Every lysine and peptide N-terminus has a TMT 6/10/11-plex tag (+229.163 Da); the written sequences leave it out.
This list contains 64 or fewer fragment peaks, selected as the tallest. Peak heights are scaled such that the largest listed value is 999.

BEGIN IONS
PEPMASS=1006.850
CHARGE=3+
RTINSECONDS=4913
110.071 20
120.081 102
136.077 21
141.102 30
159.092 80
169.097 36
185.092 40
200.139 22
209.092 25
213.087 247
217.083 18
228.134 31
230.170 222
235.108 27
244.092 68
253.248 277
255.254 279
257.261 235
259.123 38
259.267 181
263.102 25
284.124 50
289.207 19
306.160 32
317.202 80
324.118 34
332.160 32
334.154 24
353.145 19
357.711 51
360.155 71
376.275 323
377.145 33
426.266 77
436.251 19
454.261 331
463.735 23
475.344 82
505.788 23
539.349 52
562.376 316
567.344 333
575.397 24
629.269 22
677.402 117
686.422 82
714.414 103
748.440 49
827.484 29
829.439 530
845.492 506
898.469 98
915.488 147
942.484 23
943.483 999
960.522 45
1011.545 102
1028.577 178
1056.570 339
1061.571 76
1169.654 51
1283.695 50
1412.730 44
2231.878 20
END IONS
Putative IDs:
* SHLFDNIINEPDFWTDPADSVK | confident
Intensity explained: 81%
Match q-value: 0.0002
Protein match: protein-serine/threonine phosphatase (KIW84_044255, A0A9D4XI04)
Organism: Pisum sativum
Neutral mass: 3017.528 Da
Peak identities: 110.071 [immonium H], 120.081 [immonium F], 141.102 [PA-CO internal], 159.092 [immonium W], 169.097 [PA internal], 185.092 [PD-CO internal], 200.139 [NI-CO internal], 213.087 [PD internal], 217.083 [TD internal], 228.134 [NI internal], 230.170 [whole tag], 235.108 [FD-CO internal], 244.092 [NE internal], 263.102 [FD internal], 284.124 [DPA internal], 289.207 [a1], 306.160 [FW-CO internal], 317.202 [b1], 334.154 [FW internal], 357.711 [b4^2], 360.155 [PDF internal], 376.275 [y1], 377.145 [FDN internal], 426.266 [a2], 436.251 [b2-H2O], 454.261 [b2], 463.735 [b6-NH3^2], 475.344 [y2], 539.349 [a3], 562.376 [y3], 567.344 [b3], 677.402 [y4], 686.422 [a4], 714.414 [b4], 748.440 [y5], 827.484 [y6-H2O], 829.439 [b5], 845.492 [y6], 915.488 [a6], 943.483 [b6], 960.522 [y7], 1028.577 [a7], 1056.570 [b7], 1061.571 [y8], 1169.654 [b8], 1283.695 [b9], 1412.730 [b10]

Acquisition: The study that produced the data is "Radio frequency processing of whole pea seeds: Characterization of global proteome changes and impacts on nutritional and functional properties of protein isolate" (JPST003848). Sample organism: Lathyrus oleraceus subsp. oleraceus. Sample details: material: seed protein isolate. The sample was digested using trypsin. What were the spectra measured on? Q Exactive.